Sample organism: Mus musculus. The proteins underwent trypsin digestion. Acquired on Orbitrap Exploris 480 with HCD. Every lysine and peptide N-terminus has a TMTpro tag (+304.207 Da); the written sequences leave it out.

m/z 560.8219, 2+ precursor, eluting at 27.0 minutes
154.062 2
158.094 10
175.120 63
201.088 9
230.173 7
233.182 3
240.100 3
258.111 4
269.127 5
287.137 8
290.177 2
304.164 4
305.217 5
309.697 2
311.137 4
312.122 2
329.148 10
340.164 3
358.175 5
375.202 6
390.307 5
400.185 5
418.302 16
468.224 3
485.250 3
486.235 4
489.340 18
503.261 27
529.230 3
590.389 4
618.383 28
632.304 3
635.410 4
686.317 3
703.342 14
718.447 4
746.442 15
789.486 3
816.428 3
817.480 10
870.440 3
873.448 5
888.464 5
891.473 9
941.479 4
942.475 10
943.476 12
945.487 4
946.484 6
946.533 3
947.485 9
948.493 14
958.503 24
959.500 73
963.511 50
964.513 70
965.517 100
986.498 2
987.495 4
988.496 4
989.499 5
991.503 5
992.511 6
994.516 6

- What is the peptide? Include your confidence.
  LAEQAER
Posterior probability: 99%

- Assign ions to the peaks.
    158.09 y1-NH3+
  175.12 y1+
  287.14 y2-NH3+
  304.16 y2+
  305.22 tag ion
  311.14 int(AEQ-H2O)
  329.15 int(AEQ)
  358.18 y3-NH3+
  375.20 y3+
  390.31 a1+
  400.19 int(AEQA)
  418.30 b1+
  485.25 y4-H2O+
  486.24 y4-NH3+
  489.34 b2+
  503.26 y4+
  590.39 a3+
  618.38 b3+
  632.30 y5+
  686.32 y6-NH3+
  703.34 y6+
  718.45 a4+
  746.44 b4+
  789.49 a5+
  817.48 b5+

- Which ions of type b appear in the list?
  b1, b2, b3, b4 and b5.